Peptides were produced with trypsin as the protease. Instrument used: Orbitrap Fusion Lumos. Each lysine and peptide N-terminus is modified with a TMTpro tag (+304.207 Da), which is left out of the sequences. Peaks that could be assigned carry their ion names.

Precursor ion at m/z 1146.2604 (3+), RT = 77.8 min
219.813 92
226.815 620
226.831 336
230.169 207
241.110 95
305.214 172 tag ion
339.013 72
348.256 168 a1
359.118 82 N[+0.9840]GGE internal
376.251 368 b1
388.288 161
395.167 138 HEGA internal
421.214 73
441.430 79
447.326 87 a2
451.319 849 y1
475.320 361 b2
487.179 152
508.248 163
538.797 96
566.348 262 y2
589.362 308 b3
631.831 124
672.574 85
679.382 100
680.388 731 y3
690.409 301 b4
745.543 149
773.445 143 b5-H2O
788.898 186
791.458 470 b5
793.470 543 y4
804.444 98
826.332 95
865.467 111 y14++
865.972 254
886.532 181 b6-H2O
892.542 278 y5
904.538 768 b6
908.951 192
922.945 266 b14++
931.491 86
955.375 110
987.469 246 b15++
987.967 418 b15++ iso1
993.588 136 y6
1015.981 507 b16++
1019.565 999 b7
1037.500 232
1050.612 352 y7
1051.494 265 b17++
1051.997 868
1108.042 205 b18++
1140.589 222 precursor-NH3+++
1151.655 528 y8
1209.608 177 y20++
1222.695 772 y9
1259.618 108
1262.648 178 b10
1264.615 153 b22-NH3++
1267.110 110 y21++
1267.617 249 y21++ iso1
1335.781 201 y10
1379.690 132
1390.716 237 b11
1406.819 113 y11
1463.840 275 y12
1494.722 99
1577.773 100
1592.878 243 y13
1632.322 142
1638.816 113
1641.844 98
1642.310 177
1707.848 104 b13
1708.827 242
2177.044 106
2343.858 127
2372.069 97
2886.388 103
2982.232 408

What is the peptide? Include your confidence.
{"AVNTTLN[+0.9840]GGEQWMHEGAIATGTVINDK": "99%"}